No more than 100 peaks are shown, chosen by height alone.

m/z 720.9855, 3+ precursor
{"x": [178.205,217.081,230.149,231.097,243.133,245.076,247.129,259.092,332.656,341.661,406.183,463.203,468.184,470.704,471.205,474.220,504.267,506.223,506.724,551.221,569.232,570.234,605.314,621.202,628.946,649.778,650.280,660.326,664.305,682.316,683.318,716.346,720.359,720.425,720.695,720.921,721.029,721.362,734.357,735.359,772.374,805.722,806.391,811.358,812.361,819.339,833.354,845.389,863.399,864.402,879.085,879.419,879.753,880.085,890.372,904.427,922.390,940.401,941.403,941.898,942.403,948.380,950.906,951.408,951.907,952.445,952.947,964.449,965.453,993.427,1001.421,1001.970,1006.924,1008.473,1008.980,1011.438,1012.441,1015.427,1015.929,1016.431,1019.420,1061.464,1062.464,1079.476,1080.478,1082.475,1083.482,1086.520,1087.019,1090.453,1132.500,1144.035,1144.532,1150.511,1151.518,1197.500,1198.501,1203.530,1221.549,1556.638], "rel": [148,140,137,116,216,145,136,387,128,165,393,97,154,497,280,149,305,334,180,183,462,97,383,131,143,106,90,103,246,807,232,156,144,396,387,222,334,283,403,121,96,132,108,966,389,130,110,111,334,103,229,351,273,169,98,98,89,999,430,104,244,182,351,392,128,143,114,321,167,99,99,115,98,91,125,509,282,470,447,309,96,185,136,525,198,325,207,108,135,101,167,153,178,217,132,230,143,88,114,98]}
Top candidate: HSDQTLEEAADTEETKDEL - confident, 99%
Modified residues: none
Formula: C87H137N23O41
Precursor error: +0.2 ppm
Bonds covered: 14 of 18
Source protein: Protein disulfide-isomerase (LOC112288618, Q8LSK4)
Measured neutral mass: 2159.935 Da
Residues the ladder does not order: H1-Q4, K16-D17
Annotated peaks: int. DT 217.081 | int. TK 230.149 | int. TE 231.097 | y(2)-H2O 243.133 | int. DE 245.076 | int. EE 259.092 | b(6)-H2O^2 332.656 | b(6)^2 341.661 | b(7)^2 406.183 | b(4) 468.184 | b(8)^2 470.704 | b(8)^2 iso1 471.205 | int. ETKD 474.220 | y(4) 504.267 | b(9)^2 506.223 | b(9)^2 iso1 506.724 | b(5)-H2O 551.221 | b(5) 569.232 | b(5) iso1 570.234 | y(5) 605.314 | b(12)^2 649.778 | b(12)^2 iso1 650.280 | b(6)-H2O 664.305 | b(6) 682.316 | b(6) iso1 683.318 | y(6)-H2O 716.346 | y(6) 734.357 | y(6) iso1 735.359 | b(7) 811.358 | b(7) iso1 812.361 | y(7)-H2O 845.389 | y(7) 863.399 | y(7) iso1 864.402 | b(8)-H2O 922.390 | b(8) 940.401 | b(8) iso1 941.403 | b(8) iso2 942.403 | b(17)^2 950.906 | b(17)^2 iso1 951.408 | b(17)^2 iso2 951.907 | y(8) 964.449 | y(8) iso1 965.453 | b(9)-H2O 993.427 | b(9) 1011.438 | b(9) iso1 1012.441 | b(18)^2 1015.427 | b(18)^2 iso1 1015.929 | b(18)^2 iso2 1016.431 | y(9)-H2O 1061.464 | y(9)-H2O iso1 1062.464 | y(9) 1079.476 | y(9) iso1 1080.478 | b(10) 1082.475 | b(10) iso1 1083.482 | y(10)-H2O 1132.500 | y(10) 1150.511 | y(10) iso1 1151.518 | b(11) 1197.500 | b(11) iso1 1198.501 | y(11)-H2O 1203.530 | y(11) 1221.549 | b(14) 1556.638

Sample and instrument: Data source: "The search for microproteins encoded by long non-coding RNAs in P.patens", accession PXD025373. Origin (species): Physcomitrium patens. Sample details: material: gametophore; extract: endogenous peptides. The peptides were analyzed without enzymatic digestion. Fragment spectra were generated by HCD and measured on Q Exactive HF.